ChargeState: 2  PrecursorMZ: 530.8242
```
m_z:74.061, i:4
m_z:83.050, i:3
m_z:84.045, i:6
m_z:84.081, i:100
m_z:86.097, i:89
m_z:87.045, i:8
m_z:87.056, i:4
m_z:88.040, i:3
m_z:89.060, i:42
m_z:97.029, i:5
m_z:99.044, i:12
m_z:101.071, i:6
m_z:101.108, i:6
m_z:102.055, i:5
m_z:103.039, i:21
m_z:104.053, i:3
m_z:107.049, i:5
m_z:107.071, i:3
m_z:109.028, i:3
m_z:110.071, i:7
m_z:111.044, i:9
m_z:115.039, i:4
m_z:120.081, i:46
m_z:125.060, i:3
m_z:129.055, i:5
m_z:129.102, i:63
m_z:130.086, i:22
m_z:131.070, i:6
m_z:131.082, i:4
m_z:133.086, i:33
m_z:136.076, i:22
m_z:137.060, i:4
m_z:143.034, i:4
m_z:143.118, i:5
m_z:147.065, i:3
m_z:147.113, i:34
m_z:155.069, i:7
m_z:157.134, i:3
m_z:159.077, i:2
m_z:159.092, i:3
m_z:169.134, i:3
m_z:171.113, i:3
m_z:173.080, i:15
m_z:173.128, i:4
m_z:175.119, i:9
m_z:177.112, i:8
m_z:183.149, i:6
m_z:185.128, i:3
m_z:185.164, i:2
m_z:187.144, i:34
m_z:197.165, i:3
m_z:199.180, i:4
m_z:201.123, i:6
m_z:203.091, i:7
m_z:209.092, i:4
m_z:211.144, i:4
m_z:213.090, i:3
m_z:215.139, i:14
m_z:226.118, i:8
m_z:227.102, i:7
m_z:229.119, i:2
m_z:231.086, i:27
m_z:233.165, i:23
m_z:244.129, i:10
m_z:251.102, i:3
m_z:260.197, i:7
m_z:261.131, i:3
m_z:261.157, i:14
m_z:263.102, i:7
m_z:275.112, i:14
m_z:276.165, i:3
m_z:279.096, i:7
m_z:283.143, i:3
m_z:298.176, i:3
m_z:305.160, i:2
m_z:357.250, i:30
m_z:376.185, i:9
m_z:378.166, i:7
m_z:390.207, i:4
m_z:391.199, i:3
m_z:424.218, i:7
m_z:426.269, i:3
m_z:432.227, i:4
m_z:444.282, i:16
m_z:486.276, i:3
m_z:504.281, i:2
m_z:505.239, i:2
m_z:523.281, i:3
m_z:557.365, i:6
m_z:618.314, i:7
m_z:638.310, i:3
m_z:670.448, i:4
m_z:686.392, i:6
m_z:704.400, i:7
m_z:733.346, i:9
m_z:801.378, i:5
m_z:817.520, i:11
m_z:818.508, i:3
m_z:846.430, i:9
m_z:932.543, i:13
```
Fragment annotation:
* 147.11 = y1
* 260.20 = y2
* 357.25 = y3
* 444.28 = y4
* 557.37 = y5
* 670.45 = y6
* 817.52 = y7
* 932.54 = y8
* 244.13 = b2
* 391.20 = b3
* 504.28 = b4
* 704.40 = b6
* 129.10 = y1-H2O
* 130.09 = y1-NH3
* 426.27 = y4-H2O
* 226.12 = b2-H2O
* 227.10 = b2-NH3
* 486.28 = b4-H2O
* 686.39 = b6-H2O
* 101.11 = a1
* 298.18 = internal LSP
* 376.19 = internal DFL
* 84.08 = K-NH3 immonium
* 86.10 = L/I immonium
* 88.04 = D immonium
* 120.08 = F immonium
Peptide: KDFLLSPLK
ID confidence: confident, 99%
PTMs: none; Chemical formula: C51H85N11O13; Theoretical neutral mass: 1059.6328 Da; Precursor error: +1.0 ppm; Share of listed intensity explained: 48%; From protein: U5 small nuclear ribonucleoprotein component, putative (PF3D7_1003800, Q8IJZ9); Location: 422-430; Organism: Plasmodium falciparum; Neutral mass: 1059.634 Da; Residues whose order the peaks leave open: none

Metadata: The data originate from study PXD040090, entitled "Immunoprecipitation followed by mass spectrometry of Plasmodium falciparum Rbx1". Origin (species): Plasmodium falciparum 3D7. The sample: genotype: episomal PfRbx1-myc expression; treatment: Myc-Trap immunoprecipitation; extract: anti-Myc immunoprecipitate eluate. For digestion, trypsin was used. Spectra from Q Exactive HF, fragmentation method HCD.